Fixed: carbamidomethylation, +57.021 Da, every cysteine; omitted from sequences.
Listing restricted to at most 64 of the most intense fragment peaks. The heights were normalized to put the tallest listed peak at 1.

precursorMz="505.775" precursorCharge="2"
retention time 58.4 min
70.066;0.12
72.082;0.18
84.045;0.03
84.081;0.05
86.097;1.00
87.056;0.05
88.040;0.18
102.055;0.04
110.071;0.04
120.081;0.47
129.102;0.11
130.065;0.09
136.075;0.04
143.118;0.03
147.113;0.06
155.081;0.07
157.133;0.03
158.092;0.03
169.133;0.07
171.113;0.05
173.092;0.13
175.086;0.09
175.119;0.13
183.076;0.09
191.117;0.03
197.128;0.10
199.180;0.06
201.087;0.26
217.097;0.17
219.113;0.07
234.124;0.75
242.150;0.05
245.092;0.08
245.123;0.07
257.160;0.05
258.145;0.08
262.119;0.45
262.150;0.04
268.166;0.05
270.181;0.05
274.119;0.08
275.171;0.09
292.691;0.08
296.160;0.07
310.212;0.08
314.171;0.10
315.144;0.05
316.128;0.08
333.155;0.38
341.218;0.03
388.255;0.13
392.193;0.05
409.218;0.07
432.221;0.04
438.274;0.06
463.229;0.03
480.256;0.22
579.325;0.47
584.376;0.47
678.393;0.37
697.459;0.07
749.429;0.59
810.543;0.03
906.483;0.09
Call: NFAVVAFSR
Probability: 0.99
Not ruled out: none in contention
Molecular formula: C47H71N13O12 | Calculated mass: 1009.5345 Da | Matched intensity: 52% | Backbone bonds with an ion: 7 of 8 | Source protein: Glucose-6-phosphate 1-dehydrogenase (zwf, Q1DDQ9) | Species: Myxococcus xanthus | Neutral mass: 1009.535 Da | Order not fixed by the main ion series: N1-F2
Assignments:
70.066;0.12 <?>
72.082;0.18 <imm V>
84.045;0.03 <?>
84.081;0.05 <?>
86.097;1.00 <?>
87.056;0.05 <a1>
88.040;0.18 <?>
102.055;0.04 <?>
110.071;0.04 <?>
120.081;0.47 <imm F>
129.102;0.11 <?>
130.065;0.09 <?>
136.075;0.04 <?>
143.118;0.03 <internal AV-CO>
147.113;0.06 <?>
155.081;0.07 <?>
157.133;0.03 <?>
158.092;0.03 <y1-NH3>
169.133;0.07 <?>
171.113;0.05 <internal AV>
173.092;0.13 <?>
175.086;0.09 <?>
175.119;0.13 <y1>
183.076;0.09 <?>
191.117;0.03 <internal FA-CO>
197.128;0.10 <?>
199.180;0.06 <?>
201.087;0.26 <?>
217.097;0.17 <?>
219.113;0.07 <internal FA>
234.124;0.75 <a2>
242.150;0.05 <?>
245.092;0.08 <b2-NH3>
245.123;0.07 <y2-NH3>
257.160;0.05 <?>
258.145;0.08 <?>
262.119;0.45 <b2>
262.150;0.04 <y2>
268.166;0.05 <?>
270.181;0.05 <internal AVV>
274.119;0.08 <?>
275.171;0.09 <?>
292.691;0.08 <?>
296.160;0.07 <?>
310.212;0.08 <?>
314.171;0.10 <?>
315.144;0.05 <b3-H2O>
316.128;0.08 <b3-NH3>
333.155;0.38 <b3>
341.218;0.03 <internal AVVA>
388.255;0.13 <?>
392.193;0.05 <y3-NH3>
409.218;0.07 <y3>
432.221;0.04 <b4>
438.274;0.06 <?>
463.229;0.03 <y4-NH3>
480.256;0.22 <y4>
579.325;0.47 <y5>
584.376;0.47 <?>
678.393;0.37 <y6>
697.459;0.07 <?>
749.429;0.59 <y7>
810.543;0.03 <?>
906.483;0.09 <?>
Likely interfering peptide: EALLPVIQK, 2+, precursor 505.82. Ions: y1 147.113, b2 201.087, y2 275.171, b3 314.171, y3 388.255, y5 584.376, y6 697.459, y7 810.543

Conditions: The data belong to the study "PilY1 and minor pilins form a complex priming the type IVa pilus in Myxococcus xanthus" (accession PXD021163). The specimen is from Myxococcus xanthus DK 1622. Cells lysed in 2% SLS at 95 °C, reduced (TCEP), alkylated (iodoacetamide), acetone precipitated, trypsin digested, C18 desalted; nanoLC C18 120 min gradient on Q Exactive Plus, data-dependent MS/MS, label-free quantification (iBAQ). The protease here was trypsin.